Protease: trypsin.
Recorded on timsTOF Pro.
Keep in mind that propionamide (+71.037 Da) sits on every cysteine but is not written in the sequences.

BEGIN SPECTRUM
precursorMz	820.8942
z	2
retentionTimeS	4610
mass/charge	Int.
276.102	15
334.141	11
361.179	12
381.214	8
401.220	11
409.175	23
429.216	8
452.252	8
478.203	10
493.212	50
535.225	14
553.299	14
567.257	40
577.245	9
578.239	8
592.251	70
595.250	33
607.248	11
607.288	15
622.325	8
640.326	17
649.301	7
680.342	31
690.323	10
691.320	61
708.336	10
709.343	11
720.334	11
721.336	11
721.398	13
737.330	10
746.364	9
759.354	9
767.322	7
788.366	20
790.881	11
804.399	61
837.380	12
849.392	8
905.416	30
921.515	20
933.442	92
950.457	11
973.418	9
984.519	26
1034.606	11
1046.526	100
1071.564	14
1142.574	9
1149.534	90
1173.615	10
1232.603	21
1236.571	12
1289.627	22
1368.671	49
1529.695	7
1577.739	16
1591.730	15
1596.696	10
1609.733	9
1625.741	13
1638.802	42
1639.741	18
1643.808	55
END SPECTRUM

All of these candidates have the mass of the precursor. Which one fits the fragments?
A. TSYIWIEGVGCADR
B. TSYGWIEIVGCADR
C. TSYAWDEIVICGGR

Which one? B, TSYGWIEIVGCADR. b and y ions with a match: 6 for A, 14 for B and 1 for C.

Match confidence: 99%
Peak assignments:
- b3-18, 334.141
- y3, 361.179
- b4, 409.175
- y4, 535.225
- a5, 567.257
- b5-18, 577.245
- y5, 592.251
- b5, 595.250
- a6, 680.342
- b6-18, 690.323
- y6, 691.320
- b6, 708.336
- y7, 804.399
- b7, 837.380
- y8, 933.442
- b8, 950.457
- y9, 1046.526
- y10, 1232.603
- y11, 1289.627